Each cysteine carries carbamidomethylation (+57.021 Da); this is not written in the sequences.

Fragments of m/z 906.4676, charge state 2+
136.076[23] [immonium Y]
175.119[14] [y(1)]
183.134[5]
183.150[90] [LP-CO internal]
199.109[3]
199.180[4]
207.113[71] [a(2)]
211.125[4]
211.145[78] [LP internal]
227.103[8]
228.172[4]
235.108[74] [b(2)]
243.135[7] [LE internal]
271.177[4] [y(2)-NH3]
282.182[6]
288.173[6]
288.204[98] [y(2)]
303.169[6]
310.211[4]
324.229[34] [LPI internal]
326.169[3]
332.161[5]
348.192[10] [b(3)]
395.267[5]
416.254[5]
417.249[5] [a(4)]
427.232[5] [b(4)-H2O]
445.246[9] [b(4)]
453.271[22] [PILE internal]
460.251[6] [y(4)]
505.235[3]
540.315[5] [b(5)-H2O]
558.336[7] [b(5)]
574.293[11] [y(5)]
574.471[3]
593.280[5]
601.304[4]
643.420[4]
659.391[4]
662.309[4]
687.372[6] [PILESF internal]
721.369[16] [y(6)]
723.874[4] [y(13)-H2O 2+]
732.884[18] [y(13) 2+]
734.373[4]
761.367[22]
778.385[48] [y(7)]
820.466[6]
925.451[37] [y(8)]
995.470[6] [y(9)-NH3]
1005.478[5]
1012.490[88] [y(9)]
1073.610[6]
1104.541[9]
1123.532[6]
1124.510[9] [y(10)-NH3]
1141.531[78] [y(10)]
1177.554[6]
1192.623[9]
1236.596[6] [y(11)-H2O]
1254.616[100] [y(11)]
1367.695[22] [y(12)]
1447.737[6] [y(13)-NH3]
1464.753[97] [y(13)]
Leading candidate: AYLPILESFGFNGDLR 99%
Theoretical neutral mass: 1810.9254 Da
Precursor mass error: -2.6 ppm
Backbone bonds with an ion: 13 of 15
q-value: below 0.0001
Source protein: Elongation factor 2 (FUG_LOCUS187912, A0A2H3G3C5)
Taxon: Gibberella zeae
Order taken from the database: A1-Y2, G13-D14

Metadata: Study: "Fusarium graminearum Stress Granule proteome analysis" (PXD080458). The biological source of the sample is Fusarium graminearum. Protease used: trypsin. Note that the instrument was Q Exactive.